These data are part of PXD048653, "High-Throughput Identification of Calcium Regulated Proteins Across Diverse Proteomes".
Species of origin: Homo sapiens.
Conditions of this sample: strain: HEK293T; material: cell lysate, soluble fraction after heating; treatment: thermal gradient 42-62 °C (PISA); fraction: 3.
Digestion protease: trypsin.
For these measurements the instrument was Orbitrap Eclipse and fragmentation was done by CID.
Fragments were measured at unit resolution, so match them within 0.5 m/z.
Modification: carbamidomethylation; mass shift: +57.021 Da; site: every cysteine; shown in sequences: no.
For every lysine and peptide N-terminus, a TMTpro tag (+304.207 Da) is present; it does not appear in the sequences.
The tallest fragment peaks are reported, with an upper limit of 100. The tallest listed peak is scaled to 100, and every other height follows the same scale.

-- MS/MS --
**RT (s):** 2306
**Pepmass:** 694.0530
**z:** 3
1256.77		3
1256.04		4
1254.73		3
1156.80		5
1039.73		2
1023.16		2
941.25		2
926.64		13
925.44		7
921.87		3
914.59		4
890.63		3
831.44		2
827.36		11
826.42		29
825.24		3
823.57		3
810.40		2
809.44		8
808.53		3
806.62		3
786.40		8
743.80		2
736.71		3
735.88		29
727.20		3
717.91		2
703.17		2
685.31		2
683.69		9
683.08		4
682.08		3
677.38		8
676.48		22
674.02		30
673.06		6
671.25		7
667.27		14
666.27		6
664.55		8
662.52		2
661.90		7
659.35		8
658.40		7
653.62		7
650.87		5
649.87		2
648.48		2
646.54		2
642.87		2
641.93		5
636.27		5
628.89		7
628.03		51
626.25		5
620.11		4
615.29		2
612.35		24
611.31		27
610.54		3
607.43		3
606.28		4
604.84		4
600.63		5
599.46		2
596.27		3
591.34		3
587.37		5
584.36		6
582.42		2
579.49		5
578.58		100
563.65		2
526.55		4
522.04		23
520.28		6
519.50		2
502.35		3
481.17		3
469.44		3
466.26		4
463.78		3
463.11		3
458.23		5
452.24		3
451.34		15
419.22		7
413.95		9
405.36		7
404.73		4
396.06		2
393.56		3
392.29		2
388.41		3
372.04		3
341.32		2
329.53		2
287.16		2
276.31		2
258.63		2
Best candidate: NPAAQQQLVQSCK
Conf.: 0.99
Could also be: none close
PTMs: only the fixed ones
Chemical formula: C76[13C]14H152N22[15N]4O27S
Intensity explained: 47%
Cleavages seen: 9 of 12
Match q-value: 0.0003
From protein: Talin-2 (TLN2, Q9Y4G6)
Species: Homo sapiens
Neutral mass: 2079.137 Da
Residues the ladder does not order: P2-A3, Q10-S11
Fragment ions: 451.34: y1 | 611.31: y2 | 826.42: y4 | 413.95: y4^2 | 925.44: y5 | 831.44: y12^2 | 419.22: b1 | 587.37: b3 | 658.40: b4 | 786.40: b5 | 522.04: b7^2 | 578.58: b8^2 | 1254.73: b9 | 628.03: b9^2 | 735.88: b11^2 | 809.44: y4-NH3 | 452.24: y1 M+1 | 810.40: y4-NH3 M+1 | 827.36: y4 M+1